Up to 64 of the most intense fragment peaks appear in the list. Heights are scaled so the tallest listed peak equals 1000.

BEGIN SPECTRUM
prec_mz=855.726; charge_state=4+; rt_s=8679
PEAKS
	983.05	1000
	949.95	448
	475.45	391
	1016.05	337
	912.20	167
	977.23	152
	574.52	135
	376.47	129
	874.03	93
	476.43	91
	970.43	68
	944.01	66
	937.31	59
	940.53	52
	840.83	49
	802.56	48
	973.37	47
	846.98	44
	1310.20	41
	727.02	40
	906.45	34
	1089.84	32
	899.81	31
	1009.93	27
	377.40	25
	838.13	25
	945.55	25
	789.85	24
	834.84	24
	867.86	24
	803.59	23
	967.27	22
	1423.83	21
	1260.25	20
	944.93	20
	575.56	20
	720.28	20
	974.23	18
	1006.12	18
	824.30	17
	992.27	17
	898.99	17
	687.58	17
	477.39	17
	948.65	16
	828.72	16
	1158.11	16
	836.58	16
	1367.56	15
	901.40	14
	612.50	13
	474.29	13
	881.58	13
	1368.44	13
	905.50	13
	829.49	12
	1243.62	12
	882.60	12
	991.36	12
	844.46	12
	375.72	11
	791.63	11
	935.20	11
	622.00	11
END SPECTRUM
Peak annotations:
| m/z | ion |
|---|---|
| 376.47 | y1 +K[TMT6plex] |
| 475.45 | y2 +V |
| 574.52 | y3 +V |
| 802.56 | y5 +DL |
| 789.85 | y10 2+ |
| 1089.84 | y16 2+ |
| 727.02 | y16 3+ |
| 720.28 | b13 2+ |
| 1260.25 | b21 2+ |
| 912.20 | b23 3+ +VD |
| 1423.83 | b24 2+ +L |
| 949.95 | b24 3+ |
| 377.40 | y1 M+1 |
| 476.43 | y2 M+1 |
| 575.56 | y3 M+1 |
| 803.59 | y5 M+1 |
Likeliest peptide: IDGNLVIRPYTPVSSDDDK[TMT6plex]GFVDLVVK[TMT6plex] [0.99]
Chemical formula: C149[13C]8H253N35[15N]2O47
Calculated monoisotopic mass: 3418.8754 Da
Backbone bonds with an ion: 9 of 26
Protein match: NADH-cytochrome b5 reductase 3 (Cyb5r3, Q9DCN2)
Protein positions: 85-111

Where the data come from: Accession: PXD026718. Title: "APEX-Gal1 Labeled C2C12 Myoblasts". Organism(s): Mus musculus. The protease here was trypsin. Setup: Orbitrap Fusion, CID. Expect fragment mass errors of up to 0.5 m/z.